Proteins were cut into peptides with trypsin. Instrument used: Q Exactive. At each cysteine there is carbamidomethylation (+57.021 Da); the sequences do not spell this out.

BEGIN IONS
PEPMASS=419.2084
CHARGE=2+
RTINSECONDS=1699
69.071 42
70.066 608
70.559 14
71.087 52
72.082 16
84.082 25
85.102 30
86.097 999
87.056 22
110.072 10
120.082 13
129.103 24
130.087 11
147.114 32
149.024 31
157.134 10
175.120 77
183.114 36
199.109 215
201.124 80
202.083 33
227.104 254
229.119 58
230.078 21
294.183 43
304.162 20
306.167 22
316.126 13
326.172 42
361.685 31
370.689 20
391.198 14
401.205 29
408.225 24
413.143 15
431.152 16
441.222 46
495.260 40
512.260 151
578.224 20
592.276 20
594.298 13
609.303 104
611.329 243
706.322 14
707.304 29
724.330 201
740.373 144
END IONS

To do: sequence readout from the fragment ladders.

Precursor neutral mass is 836.402 Da (m/z 419.2084, charge state 2+).

y series, C-terminal end first, starting from the mass of water plus a proton (19.018):
y1 147.114: +128.096 = K
y2 294.183: +147.069 = F
y3 408.225: +114.042 = N
y4 495.260: +87.035 = S
y5 609.303: +114.043 = N
y6 724.330: +115.027 = D
From the final y ion to the whole peptide (MH+): 113.08 = L/I

Calculated mass 836.403 Da; matched peptide IDNSNFK. These steps cannot tell L from I.

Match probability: 0.99
Peak assignments: 84.08: imm(K-17); 86.10: imm(L/I); 87.06: imm(N); 120.08: imm(F); 129.10: y1-18; 130.09: y1-17; 147.11: y1; 201.12: a2; 202.08: NS internal; 229.12: b2; 230.08: DN internal; 294.18: y2; 316.13: NSN internal; 391.20: y3-17; 408.23: y3; 431.15: DNSN internal; 495.26: y4; 592.28: y5-17; 609.30: y5; 706.32: y6-18; 707.30: y6-17; 724.33: y6